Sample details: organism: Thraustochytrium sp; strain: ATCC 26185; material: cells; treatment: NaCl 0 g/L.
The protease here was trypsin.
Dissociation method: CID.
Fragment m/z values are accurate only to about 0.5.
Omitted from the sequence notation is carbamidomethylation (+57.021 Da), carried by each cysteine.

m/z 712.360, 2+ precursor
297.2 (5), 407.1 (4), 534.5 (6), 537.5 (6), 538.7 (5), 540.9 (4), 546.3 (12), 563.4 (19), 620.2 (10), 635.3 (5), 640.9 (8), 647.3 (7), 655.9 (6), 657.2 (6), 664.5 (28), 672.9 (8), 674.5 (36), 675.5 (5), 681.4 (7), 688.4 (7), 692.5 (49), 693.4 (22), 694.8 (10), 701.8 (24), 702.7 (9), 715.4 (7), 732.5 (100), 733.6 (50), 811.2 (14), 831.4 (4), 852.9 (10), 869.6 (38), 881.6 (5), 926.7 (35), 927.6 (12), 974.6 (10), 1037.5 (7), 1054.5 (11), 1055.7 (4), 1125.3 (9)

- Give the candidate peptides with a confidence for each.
  GGAIAQGHPTGASGSR
Assignment confidence: 0.99

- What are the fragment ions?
  m/z 534.5: y6
m/z 635.3: y7
m/z 732.5: y8
m/z 869.6: y9
m/z 926.7: y10
m/z 1054.5: y11
m/z 563.4: y12^2+
m/z 620.2: y13^2+
m/z 692.5: b8
m/z 715.4: y8-17
m/z 1037.5: y11-17
m/z 537.5: b7-18
m/z 674.5: b8-18
m/z 664.5: a8
m/z 693.4: b8 iso1
m/z 733.6: y8 iso1
m/z 927.6: y10 iso1

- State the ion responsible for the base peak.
  At m/z 732.5 the ion is y8, which denotes the last 8 residues (PTGASGSR), charge 1+.

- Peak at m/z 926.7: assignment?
  The signal at m/z 926.7 is annotated y10: the last 10 residues (GHPTGASGSR), charge 1+.

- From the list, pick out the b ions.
  b8.

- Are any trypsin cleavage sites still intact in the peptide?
  None.